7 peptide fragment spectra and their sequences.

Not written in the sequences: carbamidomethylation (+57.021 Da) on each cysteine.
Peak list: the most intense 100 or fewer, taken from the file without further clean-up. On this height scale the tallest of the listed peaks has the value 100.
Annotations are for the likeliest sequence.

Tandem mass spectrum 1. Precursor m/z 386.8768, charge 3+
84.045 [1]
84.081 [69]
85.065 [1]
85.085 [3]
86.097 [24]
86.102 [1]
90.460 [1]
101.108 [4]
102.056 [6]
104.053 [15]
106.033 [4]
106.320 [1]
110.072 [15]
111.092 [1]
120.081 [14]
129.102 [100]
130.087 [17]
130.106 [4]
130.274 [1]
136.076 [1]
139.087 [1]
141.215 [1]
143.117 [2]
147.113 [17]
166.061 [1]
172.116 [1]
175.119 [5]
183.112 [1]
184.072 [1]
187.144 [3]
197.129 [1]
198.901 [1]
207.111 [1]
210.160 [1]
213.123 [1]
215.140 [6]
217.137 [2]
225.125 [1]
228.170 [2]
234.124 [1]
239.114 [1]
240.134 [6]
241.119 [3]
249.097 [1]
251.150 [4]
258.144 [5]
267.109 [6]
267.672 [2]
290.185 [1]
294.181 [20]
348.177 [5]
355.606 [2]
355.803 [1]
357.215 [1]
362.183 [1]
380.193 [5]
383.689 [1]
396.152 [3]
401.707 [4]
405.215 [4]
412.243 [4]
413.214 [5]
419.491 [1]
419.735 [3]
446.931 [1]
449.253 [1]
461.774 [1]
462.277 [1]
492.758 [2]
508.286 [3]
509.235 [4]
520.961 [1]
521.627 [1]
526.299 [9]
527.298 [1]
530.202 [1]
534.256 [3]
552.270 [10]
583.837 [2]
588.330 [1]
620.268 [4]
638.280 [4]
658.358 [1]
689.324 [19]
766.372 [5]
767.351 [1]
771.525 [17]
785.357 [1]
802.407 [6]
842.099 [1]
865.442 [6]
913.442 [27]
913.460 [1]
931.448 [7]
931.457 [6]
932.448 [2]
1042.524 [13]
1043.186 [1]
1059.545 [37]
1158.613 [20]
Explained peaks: 147.113: y1, 294.181: y2, 552.270: y4, 689.324: y5, 802.407: y6, 401.707: y6++, 931.448: y7, 1059.545: y8, 228.170: b2, 357.215: b3, 865.442: b7, 129.102: y1-H2O, 130.087: y1-NH3, 405.215: y3-H2O, 534.256: y4-H2O, 913.442: y7-H2O, 1042.524: y8-NH3, 210.160: b2-H2O, 1158.613: precursor, 362.183: internal ELH-H2O, 380.193: internal ELH, 396.152: internal HEE, 508.286: internal KELH, 509.235: internal ELHE, 84.045: Imm-E-H2O, 84.081: Imm-K-NH3, 86.097: Imm-L/I, 101.108: Imm-K, 102.056: Imm-E, 110.072: Imm-H, 120.081: Imm-F, 85.085: Imm-K-NH3 isotope, 130.106: y1-H2O isotope, 932.448: y7 isotope
Peptide candidates:
#1 VKELHEEFK (99%)

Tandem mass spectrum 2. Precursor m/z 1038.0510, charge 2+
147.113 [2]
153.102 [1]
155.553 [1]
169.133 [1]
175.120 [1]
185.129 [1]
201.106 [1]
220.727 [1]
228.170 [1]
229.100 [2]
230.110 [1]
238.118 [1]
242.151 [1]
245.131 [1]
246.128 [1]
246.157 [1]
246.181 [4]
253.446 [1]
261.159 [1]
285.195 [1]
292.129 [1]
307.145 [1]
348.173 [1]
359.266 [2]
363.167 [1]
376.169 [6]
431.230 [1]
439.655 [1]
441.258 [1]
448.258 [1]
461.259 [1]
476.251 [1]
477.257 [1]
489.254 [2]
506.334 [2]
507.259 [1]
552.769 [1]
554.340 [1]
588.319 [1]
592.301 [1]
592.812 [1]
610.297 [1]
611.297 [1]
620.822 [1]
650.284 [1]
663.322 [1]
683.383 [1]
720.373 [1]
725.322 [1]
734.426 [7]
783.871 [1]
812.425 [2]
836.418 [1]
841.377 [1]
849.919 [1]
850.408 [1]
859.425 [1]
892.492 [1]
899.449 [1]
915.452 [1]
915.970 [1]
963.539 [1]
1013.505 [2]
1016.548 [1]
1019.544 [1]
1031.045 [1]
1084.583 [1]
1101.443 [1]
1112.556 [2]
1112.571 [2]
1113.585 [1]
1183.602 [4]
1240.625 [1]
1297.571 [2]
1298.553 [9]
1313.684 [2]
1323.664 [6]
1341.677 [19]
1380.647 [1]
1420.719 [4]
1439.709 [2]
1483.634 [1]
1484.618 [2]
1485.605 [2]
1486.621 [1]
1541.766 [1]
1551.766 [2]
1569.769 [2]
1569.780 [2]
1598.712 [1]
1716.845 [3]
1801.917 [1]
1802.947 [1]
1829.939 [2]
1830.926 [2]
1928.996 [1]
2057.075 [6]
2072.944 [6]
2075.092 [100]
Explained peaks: 147.113: y1, 246.181: y2, 359.266: y3, 506.334: y4, 734.426: y6, 892.492: y8, 963.539: y9, 441.258: b4, 554.340: b5, 683.383: b6, 812.425: b7, 899.449: b8, 1013.505: b9, 507.259: b9++, 1112.571: b10, 1183.602: b11, 592.301: b11++, 1240.625: b12, 620.822: b12++, 1341.677: b13, 1569.769: b15, 1716.845: b16, 1829.939: b17, 1928.996: b18, 228.170: y2-H2O, 1323.664: b13-H2O, 1420.719: b14-H2O, 1551.766: b15-H2O, 849.919: b16-H2O++, 850.408: b16-NH3++, 1313.684: a13, 1541.766: a15, 1801.917: a17, 2075.092: precursor, 376.169: internal PMF, 489.254: internal PMFI, 588.319: internal PMFIV
Peptide candidates:
#1 RGQVLEESNVAGTPMFIVK (99%)

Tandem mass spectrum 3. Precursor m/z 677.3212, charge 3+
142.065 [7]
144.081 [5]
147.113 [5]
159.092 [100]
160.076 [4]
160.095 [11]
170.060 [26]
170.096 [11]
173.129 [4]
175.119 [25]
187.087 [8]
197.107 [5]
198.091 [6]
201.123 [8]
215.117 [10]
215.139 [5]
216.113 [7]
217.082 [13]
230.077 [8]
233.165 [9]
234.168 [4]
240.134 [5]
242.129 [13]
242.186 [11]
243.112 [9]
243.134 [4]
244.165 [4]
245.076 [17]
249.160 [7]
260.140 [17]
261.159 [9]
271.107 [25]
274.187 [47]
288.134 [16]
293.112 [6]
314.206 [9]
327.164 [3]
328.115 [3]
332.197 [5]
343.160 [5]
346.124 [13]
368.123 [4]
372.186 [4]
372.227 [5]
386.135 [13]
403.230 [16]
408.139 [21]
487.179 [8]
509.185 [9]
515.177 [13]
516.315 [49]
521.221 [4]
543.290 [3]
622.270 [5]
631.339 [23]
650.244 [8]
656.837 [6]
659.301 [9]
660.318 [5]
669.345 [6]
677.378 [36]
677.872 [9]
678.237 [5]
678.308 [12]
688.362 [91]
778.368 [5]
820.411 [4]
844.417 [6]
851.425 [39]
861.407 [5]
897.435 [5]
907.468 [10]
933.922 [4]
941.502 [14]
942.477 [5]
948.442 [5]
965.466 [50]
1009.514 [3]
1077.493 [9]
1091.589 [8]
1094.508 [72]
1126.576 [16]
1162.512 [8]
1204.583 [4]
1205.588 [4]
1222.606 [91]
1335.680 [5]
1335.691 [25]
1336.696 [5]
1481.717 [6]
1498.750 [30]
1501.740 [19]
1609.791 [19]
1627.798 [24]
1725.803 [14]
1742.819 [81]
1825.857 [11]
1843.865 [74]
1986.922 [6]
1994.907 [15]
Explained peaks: 175.119: y1, 274.187: y2, 403.230: y3, 516.315: y4, 631.339: y5, 688.362: y6, 851.425: y7, 965.466: y8, 1094.508: y9, 1222.606: y10, 1335.691: y11, 1498.750: y12, 1627.798: y13, 1742.819: y14, 1843.865: y15, 288.134: b2, 948.442: y8-NH3, 1077.493: y9-NH3, 1204.583: y10-H2O, 1205.588: y10-NH3, 1481.717: y12-NH3, 1609.791: y13-H2O, 1725.803: y14-NH3, 1825.857: y15-H2O, 1162.512: b9-NH3, 260.140: a2, 215.139: internal LE-CO, 217.082: internal TD, 242.186: internal LK, 243.134: internal LE, 245.076: internal DE, 293.112: internal EY, 328.115: internal TDE-H2O, 346.124: internal TDE, 372.186: internal KEN, 408.139: internal DEY, 509.185: internal TDEY, 521.221: internal DEYL, 159.092: Imm-W, 160.095: Imm-W isotope, 1336.696: y11 isotope
Peptide candidates:
#1 WTDEYLKENYGDLEVR (99%)

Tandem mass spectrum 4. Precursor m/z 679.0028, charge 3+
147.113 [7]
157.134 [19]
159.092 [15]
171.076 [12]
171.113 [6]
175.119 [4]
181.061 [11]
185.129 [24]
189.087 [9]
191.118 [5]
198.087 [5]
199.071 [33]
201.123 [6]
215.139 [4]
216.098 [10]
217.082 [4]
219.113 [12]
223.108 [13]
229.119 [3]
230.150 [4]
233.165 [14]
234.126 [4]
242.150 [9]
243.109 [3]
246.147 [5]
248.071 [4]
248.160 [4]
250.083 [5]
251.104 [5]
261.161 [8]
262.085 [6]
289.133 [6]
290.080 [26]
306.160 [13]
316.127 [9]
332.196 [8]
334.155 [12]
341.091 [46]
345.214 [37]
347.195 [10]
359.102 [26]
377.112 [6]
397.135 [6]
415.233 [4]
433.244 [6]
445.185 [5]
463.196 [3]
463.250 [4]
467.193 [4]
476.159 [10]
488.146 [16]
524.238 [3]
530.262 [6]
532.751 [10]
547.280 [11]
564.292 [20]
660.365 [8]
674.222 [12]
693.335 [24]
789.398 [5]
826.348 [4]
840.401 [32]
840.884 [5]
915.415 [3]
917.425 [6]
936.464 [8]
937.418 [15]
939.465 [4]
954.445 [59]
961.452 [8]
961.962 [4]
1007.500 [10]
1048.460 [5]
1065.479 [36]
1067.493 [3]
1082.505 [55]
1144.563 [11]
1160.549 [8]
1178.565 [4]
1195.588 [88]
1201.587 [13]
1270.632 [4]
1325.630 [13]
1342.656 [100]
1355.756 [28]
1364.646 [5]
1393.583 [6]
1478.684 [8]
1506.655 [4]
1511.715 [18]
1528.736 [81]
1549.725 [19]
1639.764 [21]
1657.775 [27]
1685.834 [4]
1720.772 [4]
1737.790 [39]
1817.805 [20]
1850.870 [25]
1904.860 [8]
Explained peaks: 147.113: y1, 248.160: y2, 345.214: y3, 660.365: y6, 789.398: y7, 936.464: y8, 1007.500: y9, 1144.563: y10, 1201.587: y11, 1364.646: y12, 1478.684: y13, 1549.725: y14, 840.884: y15++, 1737.790: y16, 1850.870: y17, 961.452: y18++, 185.129: b2, 230.150: y2-H2O, 1720.772: y16-NH3, 917.425: y17-NH3++, 1904.860: y18-NH3, 1082.505: b11-NH3, 157.134: a2, 242.150: internal ALG, 961.962: y18++ isotope
Peptide candidates:
#1 IALGMANYGHAFELSDPTK (99%)

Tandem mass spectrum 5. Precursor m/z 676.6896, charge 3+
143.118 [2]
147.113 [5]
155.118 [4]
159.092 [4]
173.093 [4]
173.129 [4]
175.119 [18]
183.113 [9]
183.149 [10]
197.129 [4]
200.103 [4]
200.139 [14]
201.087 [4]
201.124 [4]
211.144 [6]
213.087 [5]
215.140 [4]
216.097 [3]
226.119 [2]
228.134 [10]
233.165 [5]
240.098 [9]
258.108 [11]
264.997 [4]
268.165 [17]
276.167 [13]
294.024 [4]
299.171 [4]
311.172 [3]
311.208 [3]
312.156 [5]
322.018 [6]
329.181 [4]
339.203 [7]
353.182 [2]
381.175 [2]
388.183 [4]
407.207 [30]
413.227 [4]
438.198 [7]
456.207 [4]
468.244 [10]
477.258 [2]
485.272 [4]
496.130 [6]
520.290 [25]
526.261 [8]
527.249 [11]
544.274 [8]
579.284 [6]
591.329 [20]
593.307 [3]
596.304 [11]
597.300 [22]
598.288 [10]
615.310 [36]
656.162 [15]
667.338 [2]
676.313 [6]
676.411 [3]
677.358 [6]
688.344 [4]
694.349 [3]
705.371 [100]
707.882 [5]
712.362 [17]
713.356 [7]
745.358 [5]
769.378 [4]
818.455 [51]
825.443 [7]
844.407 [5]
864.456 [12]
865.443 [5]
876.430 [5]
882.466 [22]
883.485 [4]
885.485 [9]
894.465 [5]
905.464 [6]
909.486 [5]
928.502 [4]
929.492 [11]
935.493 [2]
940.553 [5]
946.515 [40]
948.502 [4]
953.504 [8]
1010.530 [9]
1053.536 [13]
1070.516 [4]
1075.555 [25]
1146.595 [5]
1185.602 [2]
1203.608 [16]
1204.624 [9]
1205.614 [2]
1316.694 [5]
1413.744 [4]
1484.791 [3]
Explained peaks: 175.119: y1, 276.167: y2, 407.207: y3, 520.290: y4, 591.329: y5, 705.371: y6, 818.455: y7, 946.515: y8, 1075.555: y9, 1146.595: y10, 1203.608: y11, 1316.694: y12, 1413.744: y13, 1484.791: y14, 228.134: b2, 329.181: b3, 544.274: b6, 615.310: b7, 712.362: b8, 825.443: b9, 882.466: b10, 953.504: b11, 688.344: y6-NH3, 928.502: y8-H2O, 929.492: y8-NH3, 1185.602: y11-H2O, 593.307: y11-H2O++, 311.172: b3-H2O, 312.156: b3-NH3, 456.207: b5-NH3, 526.261: b6-H2O, 527.249: b6-NH3, 597.300: b7-H2O, 598.288: b7-NH3, 694.349: b8-H2O, 864.456: b10-H2O, 865.443: b10-NH3, 935.493: b11-H2O, 200.139: a2, 173.093: internal AE-CO, 173.129: internal VT-CO, 183.113: internal VT-H2O, 183.149: internal PL-CO, 200.103: internal GAA, 201.087: internal AE, 201.124: internal VT, 211.144: internal PL, 216.097: internal SGA, 240.098: internal EQ-H2O, 258.108: internal EQ, 268.165: internal PLG, 299.171: internal INA, 339.203: internal APLG, 468.244: internal PLGAE, 596.304: internal PLGAEQ
Peptide candidates:
#1 QVTSGAAPLGAEQINALMTR (99%)

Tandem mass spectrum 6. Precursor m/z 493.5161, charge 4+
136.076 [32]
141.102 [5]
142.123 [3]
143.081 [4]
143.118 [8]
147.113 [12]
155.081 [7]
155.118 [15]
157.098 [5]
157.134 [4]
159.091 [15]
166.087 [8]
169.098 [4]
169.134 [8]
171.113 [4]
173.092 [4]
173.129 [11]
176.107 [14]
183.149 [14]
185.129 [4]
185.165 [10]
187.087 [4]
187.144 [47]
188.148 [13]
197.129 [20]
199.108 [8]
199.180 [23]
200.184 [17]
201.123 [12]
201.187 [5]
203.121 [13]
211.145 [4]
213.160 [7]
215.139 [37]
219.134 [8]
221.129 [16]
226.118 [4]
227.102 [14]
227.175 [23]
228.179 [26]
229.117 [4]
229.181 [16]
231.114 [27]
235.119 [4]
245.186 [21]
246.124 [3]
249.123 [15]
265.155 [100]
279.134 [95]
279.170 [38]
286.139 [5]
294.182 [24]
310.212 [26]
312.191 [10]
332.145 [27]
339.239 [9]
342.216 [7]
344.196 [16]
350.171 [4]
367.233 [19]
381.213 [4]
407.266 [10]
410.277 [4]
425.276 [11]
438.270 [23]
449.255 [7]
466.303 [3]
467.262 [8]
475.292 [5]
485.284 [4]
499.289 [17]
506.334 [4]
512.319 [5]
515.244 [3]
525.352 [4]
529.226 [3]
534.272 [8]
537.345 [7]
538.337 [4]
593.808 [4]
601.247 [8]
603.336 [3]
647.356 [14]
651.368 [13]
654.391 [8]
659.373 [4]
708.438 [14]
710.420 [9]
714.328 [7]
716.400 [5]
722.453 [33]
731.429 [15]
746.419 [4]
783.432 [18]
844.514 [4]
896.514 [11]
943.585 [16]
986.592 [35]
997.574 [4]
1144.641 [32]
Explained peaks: 147.113: y1, 525.352: y4, 654.391: y5, 783.432: y6, 896.514: y7, 997.574: y8, 499.289: y8++, 1144.641: y9, 185.129: b2, 601.247: b6, 714.328: b7, 157.134: a2
Peptide candidates:
#1 LAEDGDLLFTLEELHKK (90%)

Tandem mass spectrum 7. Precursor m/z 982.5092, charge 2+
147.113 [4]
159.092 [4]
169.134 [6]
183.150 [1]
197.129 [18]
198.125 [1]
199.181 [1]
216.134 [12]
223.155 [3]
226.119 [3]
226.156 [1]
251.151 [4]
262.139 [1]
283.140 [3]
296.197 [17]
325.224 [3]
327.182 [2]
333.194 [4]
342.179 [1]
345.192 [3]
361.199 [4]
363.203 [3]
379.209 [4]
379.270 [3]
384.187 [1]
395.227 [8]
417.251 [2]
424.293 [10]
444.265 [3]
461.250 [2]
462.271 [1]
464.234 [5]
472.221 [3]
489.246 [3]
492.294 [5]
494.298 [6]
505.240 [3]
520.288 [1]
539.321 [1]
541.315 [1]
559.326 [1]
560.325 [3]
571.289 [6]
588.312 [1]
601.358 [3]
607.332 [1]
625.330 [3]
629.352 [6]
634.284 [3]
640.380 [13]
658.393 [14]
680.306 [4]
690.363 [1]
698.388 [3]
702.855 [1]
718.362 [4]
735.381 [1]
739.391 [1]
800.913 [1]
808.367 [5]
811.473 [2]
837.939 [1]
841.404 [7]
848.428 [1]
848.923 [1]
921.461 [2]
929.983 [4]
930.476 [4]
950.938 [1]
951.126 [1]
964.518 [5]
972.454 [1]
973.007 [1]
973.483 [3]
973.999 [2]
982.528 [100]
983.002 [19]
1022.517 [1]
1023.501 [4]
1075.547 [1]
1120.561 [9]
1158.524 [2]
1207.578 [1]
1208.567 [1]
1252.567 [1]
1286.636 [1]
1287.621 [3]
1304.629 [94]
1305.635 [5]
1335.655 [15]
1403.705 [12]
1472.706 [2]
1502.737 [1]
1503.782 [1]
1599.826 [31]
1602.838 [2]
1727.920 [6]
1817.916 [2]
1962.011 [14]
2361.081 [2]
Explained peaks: 147.113: y1, 262.139: y2, 505.240: y4, 634.284: y5, 1075.547: y10, 1335.655: y12, 1472.706: y13, 251.151: b2, 379.209: b3, 492.294: b4, 629.352: b5, 848.428: y15-H2O++, 361.199: b3-H2O, 607.332: b11-H2O++, 223.155: a2, 601.358: a5, 973.999: precursor-NH3++, 159.092: Imm-W, 848.923: y15-H2O++ isotope
Peptide candidates:
#1 HIQLHPYGLATVEGWDK (90%)

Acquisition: The sample comes from Nematostella vectensis. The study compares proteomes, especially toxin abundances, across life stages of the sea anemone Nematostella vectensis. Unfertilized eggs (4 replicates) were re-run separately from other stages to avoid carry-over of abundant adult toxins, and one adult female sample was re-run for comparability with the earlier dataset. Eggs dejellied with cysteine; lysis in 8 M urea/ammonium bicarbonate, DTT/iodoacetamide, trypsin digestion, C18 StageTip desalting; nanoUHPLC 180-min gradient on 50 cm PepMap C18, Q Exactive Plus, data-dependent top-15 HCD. Peptides were produced with trypsin as the protease. These are deconvoluted peaks, so an ion of higher charge, the precursor included, can appear at its 1+ m/z.